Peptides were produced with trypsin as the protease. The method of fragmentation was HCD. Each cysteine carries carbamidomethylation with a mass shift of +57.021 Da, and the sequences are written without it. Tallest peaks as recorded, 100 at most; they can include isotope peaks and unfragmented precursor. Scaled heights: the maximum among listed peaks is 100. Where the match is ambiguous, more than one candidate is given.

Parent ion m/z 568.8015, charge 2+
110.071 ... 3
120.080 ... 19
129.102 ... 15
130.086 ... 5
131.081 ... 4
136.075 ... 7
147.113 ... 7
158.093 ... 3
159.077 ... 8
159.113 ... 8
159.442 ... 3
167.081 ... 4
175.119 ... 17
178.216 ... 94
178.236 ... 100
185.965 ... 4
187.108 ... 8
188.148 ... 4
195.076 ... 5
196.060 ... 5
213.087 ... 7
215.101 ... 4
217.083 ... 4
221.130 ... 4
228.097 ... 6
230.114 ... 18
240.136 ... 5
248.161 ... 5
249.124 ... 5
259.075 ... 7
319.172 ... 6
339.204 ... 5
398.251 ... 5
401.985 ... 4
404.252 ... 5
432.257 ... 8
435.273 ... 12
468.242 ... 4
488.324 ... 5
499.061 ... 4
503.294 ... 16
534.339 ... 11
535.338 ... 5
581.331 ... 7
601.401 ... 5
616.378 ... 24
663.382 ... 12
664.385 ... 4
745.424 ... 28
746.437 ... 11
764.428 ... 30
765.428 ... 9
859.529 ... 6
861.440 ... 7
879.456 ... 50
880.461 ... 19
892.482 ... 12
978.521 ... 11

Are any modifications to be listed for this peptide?
No, there is none to report.

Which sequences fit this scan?
ASVDTEVFLR (secure)

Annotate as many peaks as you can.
[(120.08, "Imm-F"), (131.08, "a2"), (158.09, "y1-NH3"), (159.08, "b2"), (175.12, "y1"), (240.14, "b3-H2O"), (435.27, "y3"), (534.34, "y4"), (535.34, "y4 13C"), (663.38, "y5"), (664.39, "y5 13C"), (764.43, "y6"), (765.43, "y6 13C"), (861.44, "y7-H2O"), (879.46, "y7"), (880.46, "y7 13C"), (978.52, "y8")]
Apparently also in the isolation window: GSTFELAIGSR, charge 2, m/z 569.30; its peaks: y3 319.17, y4 432.26, y5 503.29, y6 616.38, y7 745.42, y8 892.48